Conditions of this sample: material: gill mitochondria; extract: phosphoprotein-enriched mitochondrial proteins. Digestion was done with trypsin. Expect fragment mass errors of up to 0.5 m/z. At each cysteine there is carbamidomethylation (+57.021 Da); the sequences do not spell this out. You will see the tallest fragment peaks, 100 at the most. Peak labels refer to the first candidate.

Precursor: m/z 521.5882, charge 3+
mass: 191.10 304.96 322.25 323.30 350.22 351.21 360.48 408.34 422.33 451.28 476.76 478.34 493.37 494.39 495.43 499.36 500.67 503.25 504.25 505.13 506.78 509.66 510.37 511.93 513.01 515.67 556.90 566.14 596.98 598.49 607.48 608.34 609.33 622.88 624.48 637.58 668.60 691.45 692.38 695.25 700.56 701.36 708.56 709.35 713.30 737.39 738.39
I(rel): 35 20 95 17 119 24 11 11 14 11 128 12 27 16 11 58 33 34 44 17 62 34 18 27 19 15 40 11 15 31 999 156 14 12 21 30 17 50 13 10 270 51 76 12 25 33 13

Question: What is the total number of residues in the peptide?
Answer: Number of residues: 12.

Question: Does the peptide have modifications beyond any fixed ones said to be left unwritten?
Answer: No.

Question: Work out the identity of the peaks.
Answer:
| m/z | ion |
|---|---|
| 322.25 | a2 |
| 350.22 | b2 |
| 351.21 | b2 iso1 |
| 493.37 | y4 |
| 499.36 | y8++ |
| 556.90 | y9++ |
| 607.48 | y10++ |
| 608.34 | y5 |
| 609.33 | y5 iso1 |
| 700.56 | y11++ |
| 713.30 | b5 |
| 737.39 | y6 |
| 738.39 | y6 iso1 |

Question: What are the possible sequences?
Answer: YWTDFIEDAFKK
Certainty: near certain, 99%

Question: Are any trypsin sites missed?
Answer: After K11; 1 in total.

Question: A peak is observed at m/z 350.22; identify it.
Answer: The annotation at m/z 350.22 is b2, which stands for the first 2 residues (YW), charge 1+.